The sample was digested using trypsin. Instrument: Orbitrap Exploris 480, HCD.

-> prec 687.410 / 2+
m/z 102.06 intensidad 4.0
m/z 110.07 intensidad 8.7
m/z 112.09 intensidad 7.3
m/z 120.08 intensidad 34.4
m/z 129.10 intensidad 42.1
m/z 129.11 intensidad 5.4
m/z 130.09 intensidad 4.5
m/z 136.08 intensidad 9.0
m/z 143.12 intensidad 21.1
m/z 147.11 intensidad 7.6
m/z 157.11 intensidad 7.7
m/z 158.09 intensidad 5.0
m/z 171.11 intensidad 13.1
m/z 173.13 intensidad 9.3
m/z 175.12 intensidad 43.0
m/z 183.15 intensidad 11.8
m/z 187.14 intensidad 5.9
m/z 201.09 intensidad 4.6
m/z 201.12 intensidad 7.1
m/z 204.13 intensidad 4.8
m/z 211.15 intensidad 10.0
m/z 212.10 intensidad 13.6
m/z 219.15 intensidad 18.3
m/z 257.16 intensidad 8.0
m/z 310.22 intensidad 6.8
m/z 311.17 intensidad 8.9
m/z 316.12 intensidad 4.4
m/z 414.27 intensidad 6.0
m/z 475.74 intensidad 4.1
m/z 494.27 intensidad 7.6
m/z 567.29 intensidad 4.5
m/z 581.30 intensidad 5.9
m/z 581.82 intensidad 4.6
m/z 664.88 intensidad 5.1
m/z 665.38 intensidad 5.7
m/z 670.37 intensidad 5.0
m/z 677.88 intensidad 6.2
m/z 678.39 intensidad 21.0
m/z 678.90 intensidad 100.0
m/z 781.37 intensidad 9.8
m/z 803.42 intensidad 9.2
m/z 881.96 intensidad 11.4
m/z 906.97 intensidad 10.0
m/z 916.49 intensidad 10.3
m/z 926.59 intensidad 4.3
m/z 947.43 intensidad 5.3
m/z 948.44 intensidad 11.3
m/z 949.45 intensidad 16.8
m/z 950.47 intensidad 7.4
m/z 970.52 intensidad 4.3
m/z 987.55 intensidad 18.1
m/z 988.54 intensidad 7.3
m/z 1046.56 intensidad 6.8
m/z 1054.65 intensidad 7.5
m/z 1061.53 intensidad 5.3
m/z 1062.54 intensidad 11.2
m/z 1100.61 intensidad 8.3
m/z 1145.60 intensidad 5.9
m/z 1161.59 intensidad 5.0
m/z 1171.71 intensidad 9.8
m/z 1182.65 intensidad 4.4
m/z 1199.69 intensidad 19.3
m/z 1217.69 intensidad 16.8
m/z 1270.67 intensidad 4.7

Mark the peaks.
175.12 y1 +R, 926.59 y10, 1054.65 y11 +Q, 1217.69 y12 +Y, 803.42 b8, 916.49 b9 +L, 987.55 b10 +A, 494.27 b10(2+), 1100.61 b11 +I, 1199.69 b12 +V, 157.11 y1-18, 158.09 y1-17, 257.16 y2-17, 970.52 b10-17, 1182.65 b12-17, 129.11 a1, 678.39 precursor-18(2+), 678.90 precursor-17(2+), 143.12 int(GL-28), 171.11 int(GL), 112.09 immonium R-17, 136.08 immonium Y

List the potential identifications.
RYQGAGLGLAIVR - 99%

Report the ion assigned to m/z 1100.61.
m/z 1100.61 corresponds to b11, i.e. the first 11 residues (RYQGAGLGLAI), charge 1+.

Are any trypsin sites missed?
The missed-cleavage count is 1, with no cut after R1.

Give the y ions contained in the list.
y1, y10, y11 and y12.

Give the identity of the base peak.
Peak m/z 678.90 -> precursor-17(2+): the whole peptide after loss of ammonia.